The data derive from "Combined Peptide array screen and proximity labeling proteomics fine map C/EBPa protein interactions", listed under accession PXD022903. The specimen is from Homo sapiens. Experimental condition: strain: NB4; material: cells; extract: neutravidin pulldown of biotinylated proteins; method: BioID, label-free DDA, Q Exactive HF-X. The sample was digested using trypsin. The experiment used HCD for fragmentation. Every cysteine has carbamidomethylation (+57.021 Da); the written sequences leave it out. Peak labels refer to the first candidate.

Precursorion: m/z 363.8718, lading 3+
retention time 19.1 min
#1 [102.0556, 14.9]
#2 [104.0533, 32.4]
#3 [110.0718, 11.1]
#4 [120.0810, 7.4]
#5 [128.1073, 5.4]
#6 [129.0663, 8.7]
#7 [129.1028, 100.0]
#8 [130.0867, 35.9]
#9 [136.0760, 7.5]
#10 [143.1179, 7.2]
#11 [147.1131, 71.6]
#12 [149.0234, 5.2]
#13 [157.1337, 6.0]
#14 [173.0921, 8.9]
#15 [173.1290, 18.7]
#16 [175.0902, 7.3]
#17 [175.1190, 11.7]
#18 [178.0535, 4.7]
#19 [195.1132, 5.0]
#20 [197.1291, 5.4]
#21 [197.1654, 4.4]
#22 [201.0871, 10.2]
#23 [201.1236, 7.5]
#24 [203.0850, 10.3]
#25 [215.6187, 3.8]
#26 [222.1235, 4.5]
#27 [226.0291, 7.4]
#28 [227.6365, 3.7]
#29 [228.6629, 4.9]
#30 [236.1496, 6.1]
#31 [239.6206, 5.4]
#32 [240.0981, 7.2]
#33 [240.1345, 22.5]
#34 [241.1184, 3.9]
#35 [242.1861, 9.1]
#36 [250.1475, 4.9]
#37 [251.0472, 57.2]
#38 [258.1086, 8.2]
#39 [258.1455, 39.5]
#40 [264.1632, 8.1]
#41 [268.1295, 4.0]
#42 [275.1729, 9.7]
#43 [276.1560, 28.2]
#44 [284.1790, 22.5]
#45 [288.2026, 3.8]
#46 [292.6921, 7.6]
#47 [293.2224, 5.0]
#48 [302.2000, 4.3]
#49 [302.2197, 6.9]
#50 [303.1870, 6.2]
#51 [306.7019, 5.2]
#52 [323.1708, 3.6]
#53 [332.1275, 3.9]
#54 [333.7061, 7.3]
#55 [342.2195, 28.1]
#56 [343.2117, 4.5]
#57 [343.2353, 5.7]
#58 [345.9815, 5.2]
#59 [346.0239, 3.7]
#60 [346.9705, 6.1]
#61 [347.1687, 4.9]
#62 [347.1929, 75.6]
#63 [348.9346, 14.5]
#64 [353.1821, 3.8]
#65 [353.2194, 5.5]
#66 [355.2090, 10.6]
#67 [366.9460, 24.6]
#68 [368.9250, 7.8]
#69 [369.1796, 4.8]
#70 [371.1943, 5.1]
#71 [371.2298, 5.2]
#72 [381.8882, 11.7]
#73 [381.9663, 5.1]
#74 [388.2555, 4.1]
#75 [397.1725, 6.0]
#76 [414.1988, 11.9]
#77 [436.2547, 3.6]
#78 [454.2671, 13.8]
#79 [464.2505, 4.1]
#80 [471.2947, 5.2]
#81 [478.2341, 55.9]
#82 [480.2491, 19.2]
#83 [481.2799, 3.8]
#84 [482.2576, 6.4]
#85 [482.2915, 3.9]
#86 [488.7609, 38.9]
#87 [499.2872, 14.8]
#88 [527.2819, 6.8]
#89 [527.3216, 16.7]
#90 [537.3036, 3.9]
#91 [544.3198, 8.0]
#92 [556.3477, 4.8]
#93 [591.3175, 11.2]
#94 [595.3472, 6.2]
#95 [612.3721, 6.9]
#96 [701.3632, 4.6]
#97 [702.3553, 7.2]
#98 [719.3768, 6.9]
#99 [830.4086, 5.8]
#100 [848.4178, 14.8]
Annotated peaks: 102.06 = imm E, 104.05 = imm M, 129.10 = y1-H2O, 130.09 = y1-NH3, 147.11 = y1, 173.09 = internal AE-CO, 175.09 = internal MA-CO, 201.09 = internal AE, 203.09 = internal MA, 239.62 = y4++, 240.10 = internal EQ-H2O, 242.19 = b2, 250.15 = b4++, 258.11 = internal EQ, 258.15 = y2-H2O, 276.16 = y2, 332.13 = internal MAE, 343.24 = a3, 347.19 = y3, 353.18 = internal EQL-H2O, 353.22 = b3-H2O, 371.19 = internal EQL, 371.23 = b3, 471.29 = a4, 478.23 = y4, 480.25 = y8-NH3++, 481.28 = b4-H2O, 482.26 = b4-NH3, 488.76 = y8++, 499.29 = b4, 591.32 = y5, 595.35 = b5-NH3, 612.37 = b5, 701.36 = y6-H2O, 702.36 = y6-NH3, 719.38 = y6, 830.41 = y7-H2O, 848.42 = y7
Candidate peptides: {"IKEQLMAEK": "99%"}
Elemental formula: C47H84N12O15S | Theoretical neutral mass: 1088.5900 Da | Precursor error: +3.3 ppm | Explained intensity: 57% | Bond coverage: 8 of 8